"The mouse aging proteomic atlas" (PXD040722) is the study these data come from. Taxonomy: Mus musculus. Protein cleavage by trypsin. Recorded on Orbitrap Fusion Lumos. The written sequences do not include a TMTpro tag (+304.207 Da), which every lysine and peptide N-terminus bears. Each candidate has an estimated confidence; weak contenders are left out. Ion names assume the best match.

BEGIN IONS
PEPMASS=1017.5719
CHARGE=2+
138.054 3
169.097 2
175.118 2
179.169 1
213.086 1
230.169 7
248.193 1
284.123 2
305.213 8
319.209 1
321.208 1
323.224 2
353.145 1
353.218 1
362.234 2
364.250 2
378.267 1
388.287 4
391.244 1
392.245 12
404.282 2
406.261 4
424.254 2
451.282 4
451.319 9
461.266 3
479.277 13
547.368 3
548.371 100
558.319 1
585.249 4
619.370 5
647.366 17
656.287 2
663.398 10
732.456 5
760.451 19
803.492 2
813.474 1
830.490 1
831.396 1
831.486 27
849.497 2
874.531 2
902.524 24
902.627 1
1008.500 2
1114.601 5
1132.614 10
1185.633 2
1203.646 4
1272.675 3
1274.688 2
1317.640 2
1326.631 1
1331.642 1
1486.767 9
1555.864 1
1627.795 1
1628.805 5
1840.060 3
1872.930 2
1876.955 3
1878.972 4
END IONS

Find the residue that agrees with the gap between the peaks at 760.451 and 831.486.
The spacing of 71.035 matches alanine (A), whose residue mass is 71.037.

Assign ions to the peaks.
451.319 -> y1 | 548.371 -> y2 | 663.398 -> y3 | 849.497 -> y5 | 1132.614 -> y8 | 1203.646 -> y9 | 1274.688 -> y10 | 1555.864 -> y13 | 392.245 -> b1 | 479.277 -> b2 | 647.366 -> b4 | 760.451 -> b5 | 831.486 -> b6 | 902.524 -> b7 | 1114.601 -> b9 | 1185.633 -> b10 | 1272.675 -> b11 | 1486.767 -> b13 | 461.266 -> b2-H2O | 558.319 -> b3-H2O | 813.474 -> b6-H2O | 364.250 -> a1 | 451.282 -> a2 | 619.370 -> a4 | 732.456 -> a5 | 803.492 -> a6 | 874.531 -> a7 | 169.097 -> internal PA | 213.086 -> internal PD | 284.123 -> internal APD | 353.218 -> internal PALA | 424.254 -> internal PALAA | 585.249 -> internal PDASVD | 305.213 -> intact tag

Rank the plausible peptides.
  SSPALAAPDASVDPK - 0.99

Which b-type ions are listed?
b1, b2, b4, b5, b6, b7, b9, b10, b11 and b13.

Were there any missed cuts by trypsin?
No missed cleavages.

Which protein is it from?
AT-rich interactive domain-containing protein 1B (Arid1b, E9Q4N7), residues 1818 to 1832.